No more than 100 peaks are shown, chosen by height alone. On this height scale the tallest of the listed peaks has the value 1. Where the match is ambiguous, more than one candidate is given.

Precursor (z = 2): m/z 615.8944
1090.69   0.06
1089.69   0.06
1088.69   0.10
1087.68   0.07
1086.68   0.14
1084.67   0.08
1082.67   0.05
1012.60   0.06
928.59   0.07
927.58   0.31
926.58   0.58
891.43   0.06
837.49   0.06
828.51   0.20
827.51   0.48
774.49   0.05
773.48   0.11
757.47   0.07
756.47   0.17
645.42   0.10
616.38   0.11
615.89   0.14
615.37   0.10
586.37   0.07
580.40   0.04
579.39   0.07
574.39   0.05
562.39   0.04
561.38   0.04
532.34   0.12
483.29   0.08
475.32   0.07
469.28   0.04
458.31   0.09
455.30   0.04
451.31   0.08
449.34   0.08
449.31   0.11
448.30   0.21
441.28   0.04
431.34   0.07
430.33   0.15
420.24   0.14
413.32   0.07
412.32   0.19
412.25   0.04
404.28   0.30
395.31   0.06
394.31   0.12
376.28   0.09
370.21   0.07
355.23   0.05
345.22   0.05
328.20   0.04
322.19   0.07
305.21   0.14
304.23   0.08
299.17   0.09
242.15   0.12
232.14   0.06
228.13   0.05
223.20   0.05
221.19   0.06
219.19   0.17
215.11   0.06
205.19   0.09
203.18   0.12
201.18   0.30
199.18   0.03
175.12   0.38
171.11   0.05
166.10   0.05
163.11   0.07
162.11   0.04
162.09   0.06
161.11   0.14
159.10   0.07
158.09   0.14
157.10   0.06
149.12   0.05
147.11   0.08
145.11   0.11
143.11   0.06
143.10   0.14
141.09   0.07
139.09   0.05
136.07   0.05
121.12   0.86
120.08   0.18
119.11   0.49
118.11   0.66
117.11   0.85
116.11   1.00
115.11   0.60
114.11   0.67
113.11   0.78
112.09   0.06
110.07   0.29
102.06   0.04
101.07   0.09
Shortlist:
- (itraq8)-VAGLQLLGR	near certain
Mods: an iTRAQ 8-plex tag on the N-terminus; Molecular formula: C48[13C]7H99N16[15N]O14; Calculated monoisotopic mass: 1229.7763 Da; Matched intensity: 60%; Backbone bonds with an ion: 8 of 8; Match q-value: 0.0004
Peaks accounted for: 101.07 [Imm-Q], 112.09 [Imm-R-NH3], 113.11 [reporter ion], 114.11 [reporter ion], 115.11 [reporter ion], 116.11 [reporter ion], 117.11 [reporter ion], 118.11 [reporter ion], 119.11 [reporter ion], 121.12 [reporter ion], 158.09 [y1-NH3], 175.12 [y1], 215.11 [y2-NH3], 232.14 [y2], 242.15 [int. AGL], 299.17 [int. GLQ], 305.21 [whole tag], 328.20 [y3-NH3], 345.22 [y3], 355.23 [int. LQL], 370.21 [int. AGLQ], 376.28 [a1], 404.28 [b1], 412.25 [int. GLQL], 441.28 [y4-NH3], 458.31 [y4], 475.32 [b2], 532.34 [b3], 586.37 [y5], 615.89 [parent²⁺], 645.42 [b4], 756.47 [y7], 757.47 [y7 13C], 773.48 [b5], 774.49 [b5 13C], 827.51 [y8], 828.51 [y8 13C]

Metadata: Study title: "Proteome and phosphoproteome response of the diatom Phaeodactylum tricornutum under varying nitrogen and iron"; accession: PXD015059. The sample analysed here came from Phaeodactylum tricornutum. Experimental condition: material: cells. The peptides come from proteins digested with trypsin. Instrument for these spectra: LTQ Orbitrap Velos.